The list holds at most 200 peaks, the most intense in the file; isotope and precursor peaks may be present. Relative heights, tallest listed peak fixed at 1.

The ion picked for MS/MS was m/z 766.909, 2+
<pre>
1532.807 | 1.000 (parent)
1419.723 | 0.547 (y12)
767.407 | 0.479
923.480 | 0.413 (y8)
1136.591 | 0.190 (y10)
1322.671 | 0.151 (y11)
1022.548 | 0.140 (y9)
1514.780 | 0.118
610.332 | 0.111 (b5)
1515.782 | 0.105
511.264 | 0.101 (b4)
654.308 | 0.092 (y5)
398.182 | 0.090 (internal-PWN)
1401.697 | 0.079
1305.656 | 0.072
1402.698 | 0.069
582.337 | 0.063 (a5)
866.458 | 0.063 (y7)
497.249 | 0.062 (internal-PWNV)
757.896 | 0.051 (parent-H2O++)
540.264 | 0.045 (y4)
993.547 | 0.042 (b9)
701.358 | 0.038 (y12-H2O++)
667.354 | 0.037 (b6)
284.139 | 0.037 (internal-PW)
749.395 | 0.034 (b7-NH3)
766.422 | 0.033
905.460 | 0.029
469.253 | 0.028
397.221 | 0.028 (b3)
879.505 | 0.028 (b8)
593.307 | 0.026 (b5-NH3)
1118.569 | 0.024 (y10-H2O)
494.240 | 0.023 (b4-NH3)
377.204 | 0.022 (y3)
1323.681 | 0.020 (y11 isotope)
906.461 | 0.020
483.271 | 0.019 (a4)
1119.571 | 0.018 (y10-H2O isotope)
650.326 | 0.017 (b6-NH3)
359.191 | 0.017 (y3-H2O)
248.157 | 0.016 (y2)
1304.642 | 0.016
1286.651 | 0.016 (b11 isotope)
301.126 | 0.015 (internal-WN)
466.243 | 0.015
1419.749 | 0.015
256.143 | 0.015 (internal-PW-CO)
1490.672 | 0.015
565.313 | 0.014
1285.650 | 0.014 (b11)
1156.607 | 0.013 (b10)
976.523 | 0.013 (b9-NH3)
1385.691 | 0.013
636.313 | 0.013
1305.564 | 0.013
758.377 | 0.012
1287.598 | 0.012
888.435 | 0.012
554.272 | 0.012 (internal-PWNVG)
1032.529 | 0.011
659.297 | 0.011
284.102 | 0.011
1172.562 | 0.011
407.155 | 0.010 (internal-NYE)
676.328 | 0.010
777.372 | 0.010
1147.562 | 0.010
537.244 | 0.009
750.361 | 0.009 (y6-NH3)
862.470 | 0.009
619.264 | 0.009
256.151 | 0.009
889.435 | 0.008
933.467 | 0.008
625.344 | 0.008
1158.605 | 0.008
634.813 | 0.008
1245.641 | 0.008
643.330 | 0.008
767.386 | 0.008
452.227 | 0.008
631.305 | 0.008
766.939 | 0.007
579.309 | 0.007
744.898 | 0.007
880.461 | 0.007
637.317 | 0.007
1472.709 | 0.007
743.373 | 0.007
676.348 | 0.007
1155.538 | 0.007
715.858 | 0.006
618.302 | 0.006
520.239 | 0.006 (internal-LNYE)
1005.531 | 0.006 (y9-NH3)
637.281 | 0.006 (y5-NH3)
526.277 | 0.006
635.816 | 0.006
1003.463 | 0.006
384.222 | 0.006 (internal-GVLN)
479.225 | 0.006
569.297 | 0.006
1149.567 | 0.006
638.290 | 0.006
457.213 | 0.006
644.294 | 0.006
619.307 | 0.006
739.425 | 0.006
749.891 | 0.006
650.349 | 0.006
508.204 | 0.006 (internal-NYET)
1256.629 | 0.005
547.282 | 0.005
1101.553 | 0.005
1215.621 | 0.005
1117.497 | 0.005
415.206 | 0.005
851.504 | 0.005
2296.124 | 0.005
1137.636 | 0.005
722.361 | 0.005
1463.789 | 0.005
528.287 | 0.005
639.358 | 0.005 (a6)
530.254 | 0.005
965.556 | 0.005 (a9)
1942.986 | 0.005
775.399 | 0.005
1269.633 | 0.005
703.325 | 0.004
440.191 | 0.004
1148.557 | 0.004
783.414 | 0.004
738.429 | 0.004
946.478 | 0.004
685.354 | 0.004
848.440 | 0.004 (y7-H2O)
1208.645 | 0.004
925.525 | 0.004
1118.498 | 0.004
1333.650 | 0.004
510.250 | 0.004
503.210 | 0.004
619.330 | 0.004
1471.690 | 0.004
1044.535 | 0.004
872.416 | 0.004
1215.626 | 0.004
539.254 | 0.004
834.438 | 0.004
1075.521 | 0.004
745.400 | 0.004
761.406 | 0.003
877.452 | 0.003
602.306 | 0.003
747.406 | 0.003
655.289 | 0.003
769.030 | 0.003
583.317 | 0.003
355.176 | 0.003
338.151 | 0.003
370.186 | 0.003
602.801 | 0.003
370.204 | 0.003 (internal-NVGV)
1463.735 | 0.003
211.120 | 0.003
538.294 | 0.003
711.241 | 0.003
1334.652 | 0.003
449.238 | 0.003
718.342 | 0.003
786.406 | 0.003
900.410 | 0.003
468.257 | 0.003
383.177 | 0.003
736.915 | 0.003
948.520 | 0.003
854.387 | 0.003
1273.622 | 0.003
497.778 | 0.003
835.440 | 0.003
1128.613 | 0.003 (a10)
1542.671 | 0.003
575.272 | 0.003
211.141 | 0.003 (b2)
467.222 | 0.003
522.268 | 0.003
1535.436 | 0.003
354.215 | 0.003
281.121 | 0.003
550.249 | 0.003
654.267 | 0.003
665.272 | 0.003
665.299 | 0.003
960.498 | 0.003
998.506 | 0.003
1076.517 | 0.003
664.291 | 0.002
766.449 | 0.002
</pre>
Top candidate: LPWNVGVLNYETK
Confidence: near certain
Chemical formula: C72H109N17O20
Monoisotopic mass: 1531.8035 Da
Explained intensity: 67%
Bonds covered: 10 of 12
Protein match: Complement component C9 (c9, A0A6P6K562)
Residues: 199-211
Neutral mass: 1531.803 Da

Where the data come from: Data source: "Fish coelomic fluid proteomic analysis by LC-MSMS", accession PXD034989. The digestion used trypsin. MS/MS acquired on timsTOF Pro.